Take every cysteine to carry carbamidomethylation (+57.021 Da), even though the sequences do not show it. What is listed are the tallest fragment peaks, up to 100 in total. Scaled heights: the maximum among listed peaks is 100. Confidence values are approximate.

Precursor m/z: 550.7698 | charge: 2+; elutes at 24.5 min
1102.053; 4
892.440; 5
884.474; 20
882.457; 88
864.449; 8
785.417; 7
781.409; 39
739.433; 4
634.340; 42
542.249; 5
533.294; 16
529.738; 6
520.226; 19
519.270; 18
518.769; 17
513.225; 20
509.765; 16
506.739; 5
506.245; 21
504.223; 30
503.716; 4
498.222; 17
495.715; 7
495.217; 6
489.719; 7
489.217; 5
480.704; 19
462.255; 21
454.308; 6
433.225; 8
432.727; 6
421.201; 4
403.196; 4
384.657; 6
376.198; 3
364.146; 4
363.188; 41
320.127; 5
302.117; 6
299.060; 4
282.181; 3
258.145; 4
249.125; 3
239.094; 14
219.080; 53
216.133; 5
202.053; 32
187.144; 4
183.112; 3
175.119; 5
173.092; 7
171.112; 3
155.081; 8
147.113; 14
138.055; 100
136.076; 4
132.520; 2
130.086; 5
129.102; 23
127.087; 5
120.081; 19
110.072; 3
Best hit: AM[Oxidation]TFTAVSEK (confidence 0.99)
Mods: oxidation on M2; Calculated monoisotopic mass: 1099.5220 Da; Mass error: +2.8 ppm; Bonds covered: 7 of 9; From protein: Bleomycin hydrolase (BLMH, Q13867); Observed mass: 1099.525 Da
Interpreted peaks:
- 120.081: Imm-F
- 129.102: y1-H2O
- 130.086: y1-NH3
- 147.113: y1
- 155.081: b2-CH4SO
- 171.112: int. AV
- 173.092: int. TA
- 219.080: b2
- 249.125: int. TF
- 258.145: y2-H2O
- 302.117: b3-H2O
- 320.127: b3
- 363.188: y3
- 403.196: b4-CH4SO
- 432.727: y8-H2O^2
- 462.255: y4
- 506.245: y9-H2O^2
- 506.739: y9-NH3^2
- 518.769: p-CH4SO^2
- 519.270: p-CH4SO^2 iso1
- 533.294: y5
- 634.340: y6
- 781.409: y7
- 864.449: y8-H2O
- 882.457: y8

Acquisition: Sample from Homo sapiens. How were the ions fragmented? By HCD.